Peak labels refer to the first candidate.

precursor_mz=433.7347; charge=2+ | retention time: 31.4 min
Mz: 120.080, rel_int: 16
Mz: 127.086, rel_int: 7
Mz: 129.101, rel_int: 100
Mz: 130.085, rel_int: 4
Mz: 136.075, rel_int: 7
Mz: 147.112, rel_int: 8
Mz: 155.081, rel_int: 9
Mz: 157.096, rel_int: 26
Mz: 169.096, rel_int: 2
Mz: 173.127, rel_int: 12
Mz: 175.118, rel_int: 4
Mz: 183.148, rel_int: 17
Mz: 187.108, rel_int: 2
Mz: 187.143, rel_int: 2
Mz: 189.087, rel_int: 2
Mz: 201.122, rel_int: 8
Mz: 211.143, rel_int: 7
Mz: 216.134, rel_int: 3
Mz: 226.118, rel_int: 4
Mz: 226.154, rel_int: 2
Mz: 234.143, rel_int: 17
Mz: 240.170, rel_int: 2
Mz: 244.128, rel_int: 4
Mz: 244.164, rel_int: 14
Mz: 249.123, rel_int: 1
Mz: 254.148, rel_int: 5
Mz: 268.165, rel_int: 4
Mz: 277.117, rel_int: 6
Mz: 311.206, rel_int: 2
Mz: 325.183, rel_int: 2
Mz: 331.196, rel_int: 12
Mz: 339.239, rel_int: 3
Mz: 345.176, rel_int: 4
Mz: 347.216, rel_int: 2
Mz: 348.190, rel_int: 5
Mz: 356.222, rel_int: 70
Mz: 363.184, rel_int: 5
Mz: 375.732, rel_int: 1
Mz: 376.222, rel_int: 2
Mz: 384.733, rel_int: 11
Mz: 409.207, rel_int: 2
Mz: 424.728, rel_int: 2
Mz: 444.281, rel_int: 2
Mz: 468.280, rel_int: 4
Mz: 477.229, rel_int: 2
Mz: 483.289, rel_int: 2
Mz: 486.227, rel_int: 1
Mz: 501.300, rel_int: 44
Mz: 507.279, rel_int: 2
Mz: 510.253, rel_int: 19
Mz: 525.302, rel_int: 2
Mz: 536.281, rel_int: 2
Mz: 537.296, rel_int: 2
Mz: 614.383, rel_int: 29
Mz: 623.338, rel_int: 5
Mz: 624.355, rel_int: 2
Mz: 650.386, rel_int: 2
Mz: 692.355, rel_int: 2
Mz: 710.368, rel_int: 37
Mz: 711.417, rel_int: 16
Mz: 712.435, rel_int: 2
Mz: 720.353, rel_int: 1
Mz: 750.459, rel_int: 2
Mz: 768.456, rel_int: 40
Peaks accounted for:
a(2)+: 129.101
y(6)+: 710.368
b(2)+: 157.096
y(4)+: 510.253
y(2)+: 234.143
imm(F): 120.080
SL-CO internal: 173.127
y(1)+: 147.112
SL internal: 201.122
FE internal: 277.117
y(3)+: 363.184
y(5)+: 623.338
SLF internal: 348.190
y(3)-H2O+: 345.176
b(3)+: 244.128
b(3)-H2O+: 226.118
y(1)-NH3+: 130.085
a(3)+: 216.134
SLFE internal: 477.229
y(6)-H2O+: 692.355
VS-H2O internal: 169.096
p-H2O++: 424.728
VS internal: 187.108
b(7)+: 720.353
FE-CO internal: 249.123
Possible identities:
  GVSLFESK (0.99)
Molecular formula: C39H63N9O13; Error: +0.4 ppm; Matched intensity: 46%; Bonds covered: 6 of 7

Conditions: Sample from Caenorhabditis elegans. Conditions of this sample: material: embryos; treatment: heat stress (26 °C); extract: GFP-Trap immunoprecipitation. The peptides come from proteins digested with trypsin. Data were collected with HCD fragmentation on Orbitrap Exploris 480.